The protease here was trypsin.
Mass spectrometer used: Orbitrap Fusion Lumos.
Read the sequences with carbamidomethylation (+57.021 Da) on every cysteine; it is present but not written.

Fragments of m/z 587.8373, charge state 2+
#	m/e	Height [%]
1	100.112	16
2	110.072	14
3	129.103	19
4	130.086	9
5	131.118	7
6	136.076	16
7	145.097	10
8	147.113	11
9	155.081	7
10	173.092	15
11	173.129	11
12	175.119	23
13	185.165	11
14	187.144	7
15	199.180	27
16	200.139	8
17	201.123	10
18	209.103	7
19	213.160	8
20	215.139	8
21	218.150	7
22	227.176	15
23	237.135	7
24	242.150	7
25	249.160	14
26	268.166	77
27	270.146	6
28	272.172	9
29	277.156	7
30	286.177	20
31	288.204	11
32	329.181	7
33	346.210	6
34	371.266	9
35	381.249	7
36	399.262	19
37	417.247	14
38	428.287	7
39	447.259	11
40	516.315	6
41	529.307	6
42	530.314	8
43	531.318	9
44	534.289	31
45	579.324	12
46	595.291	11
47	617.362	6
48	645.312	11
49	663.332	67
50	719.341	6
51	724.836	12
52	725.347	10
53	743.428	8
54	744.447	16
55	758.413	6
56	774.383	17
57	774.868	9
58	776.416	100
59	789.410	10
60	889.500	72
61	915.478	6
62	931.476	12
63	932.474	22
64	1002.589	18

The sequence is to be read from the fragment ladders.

Given a precursor m/z of 587.8373 and a charge of 2+, the neutral mass equals 1173.660 Da.

With water plus a proton (19.018) as the starting point, the y ladder from the C-terminus reads:
y1 147.113: +128.095 = K
y2 218.150: +71.037 = A
y3 346.210: +128.060 = Q
y4 447.259: +101.049 = T
y5 534.289: +87.030 = S
y6 663.332: +129.043 = E
y7 776.416: +113.084 = L/I
y8 889.500: +113.084 = L/I
y9 1002.589: +113.089 = L/I
From the end of the y ladder to the whole peptide (MH+): 172.08 = perhaps A + T (order unknown)

b series, read from the N-terminus, starting from a proton (1.007):
b2 173.092: +172.085 = perhaps A + T (order unknown)
b3 286.177: +113.085 = L/I
b4 399.262: +113.085 = L/I

From these steps alone: [172.085 Da]LLLESTQAK. Read L as L or I.

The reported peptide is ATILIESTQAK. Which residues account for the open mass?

172.085 Da is AT, whose residues add up to 172.085.
The peptide's calculated mass is 1173.661 Da.

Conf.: firm, 99%
Matched peaks:
147.113	y(1)
218.150	y(2)
346.210	y(3)
447.259	y(4)
534.289	y(5)
663.332	y(6)
776.416	y(7)
889.500	y(8)
1002.589	y(9)
173.092	b(2)
286.177	b(3)
399.262	b(4)
129.103	y(1)-H2O
130.086	y(1)-NH3
200.139	y(2)-H2O
201.123	y(2)-NH3
329.181	y(3)-NH3
155.081	b(2)-H2O
268.166	b(3)-H2O
381.249	b(4)-H2O
145.097	a(2)
371.266	a(4)
579.324	parent-NH3++
187.144	internal TI-CO
199.180	internal IL-CO
215.139	internal TI
227.176	internal IL